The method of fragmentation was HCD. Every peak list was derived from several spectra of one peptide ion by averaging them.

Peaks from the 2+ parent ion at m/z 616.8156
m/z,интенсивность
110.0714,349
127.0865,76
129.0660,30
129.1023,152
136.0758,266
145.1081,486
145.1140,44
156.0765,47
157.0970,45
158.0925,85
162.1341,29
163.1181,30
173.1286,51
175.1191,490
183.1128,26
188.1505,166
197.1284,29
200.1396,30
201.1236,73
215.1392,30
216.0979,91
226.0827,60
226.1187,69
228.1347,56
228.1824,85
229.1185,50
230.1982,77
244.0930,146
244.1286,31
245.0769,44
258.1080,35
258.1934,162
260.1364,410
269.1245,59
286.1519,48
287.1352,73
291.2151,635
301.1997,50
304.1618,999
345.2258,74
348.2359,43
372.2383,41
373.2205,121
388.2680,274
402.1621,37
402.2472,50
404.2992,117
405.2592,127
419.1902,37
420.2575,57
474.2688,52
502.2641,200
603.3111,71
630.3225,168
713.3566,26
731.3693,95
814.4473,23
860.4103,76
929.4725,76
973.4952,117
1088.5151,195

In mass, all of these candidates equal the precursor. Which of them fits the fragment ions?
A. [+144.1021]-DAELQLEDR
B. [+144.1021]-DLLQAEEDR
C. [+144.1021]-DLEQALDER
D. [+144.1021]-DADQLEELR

[+144.1021]-DLEQALDER, candidate C. Matches (b and y ions) = 5 for A, 7 for B, 13 for C and 3 for D.

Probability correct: 99%
Fragment ions: cleaved tag at 145.11, y1-NH3 at 158.09, y1 at 175.12, internal LD-CO at 201.12, internal LD at 229.12, internal DE at 245.08, internal EQ at 258.11, b1 at 260.14, y2-H2O at 286.15, y2-NH3 at 287.14, y2 at 304.16, a2 at 345.23, b2 at 373.22, y3-NH3 at 402.16, y3 at 419.19, a3 at 474.27, b3 at 502.26, y5 at 603.31, b4 at 630.32, y6-H2O at 713.36, y6 at 731.37, b6 at 814.45, y7 at 860.41, b7 at 929.47, y8 at 973.50